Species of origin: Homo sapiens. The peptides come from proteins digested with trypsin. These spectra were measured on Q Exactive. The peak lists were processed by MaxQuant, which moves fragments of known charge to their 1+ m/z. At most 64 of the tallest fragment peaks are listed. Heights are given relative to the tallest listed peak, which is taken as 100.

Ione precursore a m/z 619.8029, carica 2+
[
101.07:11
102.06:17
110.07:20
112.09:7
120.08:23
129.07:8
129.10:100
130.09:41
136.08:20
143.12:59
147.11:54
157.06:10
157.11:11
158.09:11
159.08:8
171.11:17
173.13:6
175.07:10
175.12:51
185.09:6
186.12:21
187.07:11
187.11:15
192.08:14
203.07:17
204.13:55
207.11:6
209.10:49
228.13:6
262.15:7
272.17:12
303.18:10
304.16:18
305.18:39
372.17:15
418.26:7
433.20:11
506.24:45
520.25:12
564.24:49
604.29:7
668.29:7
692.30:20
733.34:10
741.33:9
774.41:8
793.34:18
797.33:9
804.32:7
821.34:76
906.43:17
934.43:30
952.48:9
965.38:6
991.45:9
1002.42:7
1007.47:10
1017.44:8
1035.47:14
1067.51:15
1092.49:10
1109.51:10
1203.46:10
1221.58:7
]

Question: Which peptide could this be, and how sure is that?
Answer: RYEDQELTGK
Match probability: 99%

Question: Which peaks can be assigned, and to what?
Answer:
m/z 101.07: imm(Q)
m/z 102.06: imm(E)
m/z 112.09: imm(R-NH3)
m/z 129.10: y1-H2O
m/z 130.09: y1-NH3
m/z 136.08: imm(Y)
m/z 147.11: y1
m/z 186.12: y2-H2O
m/z 187.11: y2-NH3
m/z 204.13: y2
m/z 305.18: y3
m/z 418.26: y4
m/z 564.24: b4
m/z 692.30: b5
m/z 793.34: a6
m/z 804.32: b6-NH3
m/z 821.34: b6
m/z 906.43: a7
m/z 934.43: b7
m/z 1035.47: b8
m/z 1092.49: b9